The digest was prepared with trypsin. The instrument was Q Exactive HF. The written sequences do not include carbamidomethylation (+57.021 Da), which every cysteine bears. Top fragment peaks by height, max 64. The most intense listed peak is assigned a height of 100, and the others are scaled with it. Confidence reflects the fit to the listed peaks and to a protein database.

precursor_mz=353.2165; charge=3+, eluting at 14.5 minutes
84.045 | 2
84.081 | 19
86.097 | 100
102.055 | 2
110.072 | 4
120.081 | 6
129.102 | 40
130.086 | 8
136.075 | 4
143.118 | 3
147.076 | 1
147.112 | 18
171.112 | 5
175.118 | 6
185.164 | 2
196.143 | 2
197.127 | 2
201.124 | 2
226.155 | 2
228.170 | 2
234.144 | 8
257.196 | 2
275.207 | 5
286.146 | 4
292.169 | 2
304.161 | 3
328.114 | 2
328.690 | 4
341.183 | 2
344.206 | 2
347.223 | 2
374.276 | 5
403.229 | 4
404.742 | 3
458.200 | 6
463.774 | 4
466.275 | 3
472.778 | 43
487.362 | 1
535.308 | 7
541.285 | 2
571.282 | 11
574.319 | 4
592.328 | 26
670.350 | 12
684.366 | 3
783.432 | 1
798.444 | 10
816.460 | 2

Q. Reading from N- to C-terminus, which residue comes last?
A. Residue: lysine (K).

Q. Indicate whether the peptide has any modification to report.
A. Nope.

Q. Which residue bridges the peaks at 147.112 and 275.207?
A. The interval measures 128.095 and matches lysine (K), residue mass 128.095.

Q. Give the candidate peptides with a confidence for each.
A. IGREDIVKK
Estimated probability: 99%

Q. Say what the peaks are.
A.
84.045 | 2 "Imm-E-H2O"
84.081 | 19 "Imm-K-NH3"
86.097 | 100 "Imm-L/I"
102.055 | 2 "Imm-E"
110.072 | 4 "unassigned"
120.081 | 6 "unassigned"
129.102 | 40 "y1-H2O"
130.086 | 8 "y1-NH3"
136.075 | 4 "unassigned"
143.118 | 3 "a2"
147.076 | 1 "unassigned"
147.112 | 18 "y1"
171.112 | 5 "b2"
175.118 | 6 "unassigned"
185.164 | 2 "unassigned"
196.143 | 2 "unassigned"
197.127 | 2 "unassigned"
201.124 | 2 "unassigned"
226.155 | 2 "unassigned"
228.170 | 2 "VK internal"
234.144 | 8 "unassigned"
257.196 | 2 "y2-H2O"
275.207 | 5 "y2"
286.146 | 4 "b5++"
292.169 | 2 "unassigned"
304.161 | 3 "unassigned"
328.114 | 2 "unassigned"
328.690 | 4 "unassigned"
341.183 | 2 "unassigned"
344.206 | 2 "unassigned"
347.223 | 2 "unassigned"
374.276 | 5 "y3"
403.229 | 4 "unassigned"
404.742 | 3 "unassigned"
458.200 | 6 "GRED internal"
463.774 | 4 "y8-H2O++"
466.275 | 3 "unassigned"
472.778 | 43 "y8++"
487.362 | 1 "y4"
535.308 | 7 "unassigned"
541.285 | 2 "unassigned"
571.282 | 11 "b5"
574.319 | 4 "unassigned"
592.328 | 26 "unassigned"
670.350 | 12 "unassigned"
684.366 | 3 "b6"
783.432 | 1 "b7"
798.444 | 10 "unassigned"
816.460 | 2 "unassigned"